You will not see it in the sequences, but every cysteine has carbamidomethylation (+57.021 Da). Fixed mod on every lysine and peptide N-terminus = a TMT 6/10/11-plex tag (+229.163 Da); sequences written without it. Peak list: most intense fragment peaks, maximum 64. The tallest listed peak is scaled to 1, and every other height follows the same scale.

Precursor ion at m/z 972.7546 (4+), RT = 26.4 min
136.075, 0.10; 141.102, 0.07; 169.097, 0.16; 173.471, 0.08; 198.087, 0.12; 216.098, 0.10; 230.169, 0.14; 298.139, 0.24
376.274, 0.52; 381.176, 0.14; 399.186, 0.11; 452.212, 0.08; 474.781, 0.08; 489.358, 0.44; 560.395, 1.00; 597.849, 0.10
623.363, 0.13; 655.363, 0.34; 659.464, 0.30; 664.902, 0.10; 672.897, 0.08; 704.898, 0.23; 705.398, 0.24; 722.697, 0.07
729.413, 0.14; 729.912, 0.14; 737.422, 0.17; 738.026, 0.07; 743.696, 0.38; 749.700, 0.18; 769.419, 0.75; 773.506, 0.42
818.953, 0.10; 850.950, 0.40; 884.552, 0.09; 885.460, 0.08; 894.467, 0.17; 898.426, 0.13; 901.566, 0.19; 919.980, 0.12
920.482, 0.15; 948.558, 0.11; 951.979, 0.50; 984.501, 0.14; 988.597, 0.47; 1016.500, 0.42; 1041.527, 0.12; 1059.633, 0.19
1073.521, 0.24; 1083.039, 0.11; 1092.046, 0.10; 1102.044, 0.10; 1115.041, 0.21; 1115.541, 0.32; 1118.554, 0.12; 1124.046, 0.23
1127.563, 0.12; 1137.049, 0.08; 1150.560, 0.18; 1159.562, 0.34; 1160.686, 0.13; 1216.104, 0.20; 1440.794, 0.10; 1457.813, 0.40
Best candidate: M[Oxidation]KVDFVDVEYSDENTALPAETASQNVALK
ID confidence: very high, 99%
Not ruled out: none found
Formula: C162[13C]12H278N37[15N]3O57S
Precursor error: -5.8 ppm
Matched intensity: 78%
Backbone bonds with an ion: 22 of 28
Taxon: Chaetomium thermophilum
Observed mass: 3886.989 Da
Residues the ladder does not order: M1-D4, F5-V6, P18-E20
Marked peaks: immonium Y at 136.08, PA-CO internal at 141.10, PA internal at 169.10, NT-H2O internal at 198.09, NT internal at 216.10, tag ion at 230.17, PAE internal at 298.14, y1 at 376.27, PAET internal at 399.19, b4++ at 474.78, y2 at 489.36, y3 at 560.40, b6++ at 597.85, b7++ at 655.36, y4 at 659.46, b8++ at 704.90, b8++ iso1 at 705.40, y12++ at 729.41, y12++ iso1 at 729.91, b9++ at 769.42, y5 at 773.51, b10++ at 850.95, b11-H2O++ at 885.46, b11++ at 894.47, y6 at 901.57, b4 at 948.56, b12++ at 951.98, y7 at 988.60, b13++ at 1016.50, y8 at 1059.63, b14++ at 1073.52, b15-H2O++ at 1115.04, b15-NH3++ at 1115.54, b15++ at 1124.05, b16-H2O++ at 1150.56, b16++ at 1159.56, y9 at 1160.69, b17++ at 1216.10, y12-NH3 at 1440.79, y12 at 1457.81

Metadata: Biological source: Thermochaetoides thermophila. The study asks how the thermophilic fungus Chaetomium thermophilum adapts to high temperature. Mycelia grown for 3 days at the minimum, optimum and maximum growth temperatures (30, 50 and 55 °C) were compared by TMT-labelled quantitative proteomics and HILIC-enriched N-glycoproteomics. The sample: strain: CGMCC 3.17990; material: mycelium; medium: CCM medium; time: 3 days growth; temperature: 30, 50 and 55 °C mixed in one TMT set; fraction: 12. Enzyme used for proteolysis: trypsin. Data were collected with HCD fragmentation on Q Exactive Plus.